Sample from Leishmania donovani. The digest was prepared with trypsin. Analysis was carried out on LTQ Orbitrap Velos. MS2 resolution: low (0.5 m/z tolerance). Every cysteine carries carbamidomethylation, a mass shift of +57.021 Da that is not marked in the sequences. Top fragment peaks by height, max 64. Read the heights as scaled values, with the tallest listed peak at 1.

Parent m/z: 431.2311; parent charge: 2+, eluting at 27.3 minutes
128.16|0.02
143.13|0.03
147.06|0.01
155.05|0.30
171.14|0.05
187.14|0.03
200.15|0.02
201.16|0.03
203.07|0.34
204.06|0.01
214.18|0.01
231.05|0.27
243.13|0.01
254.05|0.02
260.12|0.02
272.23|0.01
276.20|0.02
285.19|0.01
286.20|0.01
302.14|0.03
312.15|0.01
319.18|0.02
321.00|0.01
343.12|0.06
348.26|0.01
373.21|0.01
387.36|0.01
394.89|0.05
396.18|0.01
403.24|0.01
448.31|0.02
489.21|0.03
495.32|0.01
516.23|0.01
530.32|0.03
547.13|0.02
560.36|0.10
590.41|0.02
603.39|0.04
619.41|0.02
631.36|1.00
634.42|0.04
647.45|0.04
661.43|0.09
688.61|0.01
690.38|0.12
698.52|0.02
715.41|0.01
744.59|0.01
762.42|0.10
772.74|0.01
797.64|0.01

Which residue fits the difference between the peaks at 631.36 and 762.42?
Observed 131.06, residue mass 131.04, matched to methionine (M).

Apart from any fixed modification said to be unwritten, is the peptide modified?
No modifications to list.

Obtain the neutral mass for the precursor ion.
With 1.00728 as the proton mass, (m/z − 1.00728) × 2 = 860.448 Da.

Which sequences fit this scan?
{"VMAANVEK": "99%"}

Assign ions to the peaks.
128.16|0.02 [n/a]
143.13|0.03 [n/a]
147.06|0.01 [n/a]
155.05|0.30 [n/a]
171.14|0.05 [n/a]
187.14|0.03 [n/a]
200.15|0.02 [n/a]
201.16|0.03 [n/a]
203.07|0.34 [a2]
204.06|0.01 [n/a]
214.18|0.01 [n/a]
231.05|0.27 [b2]
243.13|0.01 [n/a]
254.05|0.02 [n/a]
260.12|0.02 [n/a]
272.23|0.01 [n/a]
276.20|0.02 [y2]
285.19|0.01 [n/a]
286.20|0.01 [n/a]
302.14|0.03 [b3]
312.15|0.01 [n/a]
319.18|0.02 [n/a]
321.00|0.01 [n/a]
343.12|0.06 [n/a]
348.26|0.01 [n/a]
373.21|0.01 [n/a]
387.36|0.01 [n/a]
394.89|0.05 [n/a]
396.18|0.01 [n/a]
403.24|0.01 [n/a]
448.31|0.02 [n/a]
489.21|0.03 [y4]
495.32|0.01 [n/a]
516.23|0.01 [n/a]
530.32|0.03 [n/a]
547.13|0.02 [n/a]
560.36|0.10 [y5]
590.41|0.02 [n/a]
603.39|0.04 [n/a]
619.41|0.02 [n/a]
631.36|1.00 [y6]
634.42|0.04 [n/a]
647.45|0.04 [n/a]
661.43|0.09 [n/a]
688.61|0.01 [n/a]
690.38|0.12 [n/a]
698.52|0.02 [n/a]
715.41|0.01 [n/a]
744.59|0.01 [n/a]
762.42|0.10 [y7]
772.74|0.01 [n/a]
797.64|0.01 [n/a]

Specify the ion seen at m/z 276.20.
The ion y2 accounts for m/z 276.20: the last 2 residues (EK), charge 1+.